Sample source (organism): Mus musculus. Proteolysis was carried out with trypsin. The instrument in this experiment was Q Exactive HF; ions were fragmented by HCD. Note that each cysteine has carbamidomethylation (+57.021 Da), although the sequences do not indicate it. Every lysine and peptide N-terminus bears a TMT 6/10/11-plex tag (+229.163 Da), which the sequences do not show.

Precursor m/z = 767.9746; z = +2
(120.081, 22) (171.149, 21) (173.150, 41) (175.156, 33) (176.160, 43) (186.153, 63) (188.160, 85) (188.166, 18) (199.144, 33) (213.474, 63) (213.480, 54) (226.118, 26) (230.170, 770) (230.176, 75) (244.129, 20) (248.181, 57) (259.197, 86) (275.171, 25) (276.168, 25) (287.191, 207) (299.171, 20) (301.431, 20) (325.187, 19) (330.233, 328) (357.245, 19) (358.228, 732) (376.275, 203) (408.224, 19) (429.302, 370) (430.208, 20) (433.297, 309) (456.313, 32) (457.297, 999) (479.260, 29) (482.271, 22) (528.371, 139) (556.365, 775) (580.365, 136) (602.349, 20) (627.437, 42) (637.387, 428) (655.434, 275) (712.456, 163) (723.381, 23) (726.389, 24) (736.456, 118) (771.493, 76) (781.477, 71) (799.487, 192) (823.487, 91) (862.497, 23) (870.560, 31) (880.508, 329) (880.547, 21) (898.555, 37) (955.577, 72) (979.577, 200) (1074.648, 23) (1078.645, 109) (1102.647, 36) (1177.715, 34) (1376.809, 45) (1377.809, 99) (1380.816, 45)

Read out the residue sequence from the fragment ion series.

Precursor record: m/z 767.9746 | charge 2+ | neutral mass 1533.935 Da.

y series, reading in from the C-terminus, initial value water plus a proton (19.018):
y1 376.275: +357.257 = K(+229.16)
y2 433.297: +57.022 = G
y3 580.365: +147.068 = F
y4 637.387: +57.022 = G
y5 736.456: +99.069 = V
y6 823.487: +87.031 = S
y7 880.508: +57.021 = G
y8 979.577: +99.069 = V
y9 1078.645: +99.068 = V
y10 1177.715: +99.070 = V
From the final y ion to the full peptide (MH+): 357.23 = a gap (could be Q, or A + G, after taking off the terminal +229.16, in either order)

b ladder from the N-terminus, baseline proton = 1.007:
b1 287.191: +286.184 = G with the terminal +229.16
b2 358.228: +71.037 = A
b3 457.297: +99.069 = V
b4 556.365: +99.068 = V
b5 655.434: +99.069 = V
b6 712.456: +57.022 = G
b7 799.487: +87.031 = S
b8 898.555: +99.068 = V
b9 955.577: +57.022 = G
b10 1102.647: +147.070 = F
From the final b ion to the whole peptide (MH+ minus water): 414.28 = a gap (could be G + K(+229.16), in either order)

GAVVVGSVGFGK matches; calculated mass 1533.928 Da.

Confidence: 99%
Ions assigned: 120.081 immonium F | 171.149 internal VV-CO | 199.144 internal VV | 226.118 internal VGS-H2O | 230.170 tag ion | 244.129 internal VGS | 259.197 a1 | 287.191 b1 | 330.233 a2 | 358.228 b2 | 376.275 y1 | 429.302 a3 | 433.297 y2 | 457.297 b3 | 528.371 a4 | 556.365 b4 | 580.365 y3 | 627.437 a5 | 637.387 y4 | 655.434 b5 | 712.456 b6 | 736.456 y5 | 771.493 a7 | 781.477 b7-H2O | 799.487 b7 | 823.487 y6 | 862.497 y7-H2O | 870.560 a8 | 880.508 y7 | 880.547 b8-H2O | 898.555 b8 | 955.577 b9 | 979.577 y8 | 1074.648 a10 | 1078.645 y9 | 1102.647 b10 | 1177.715 y10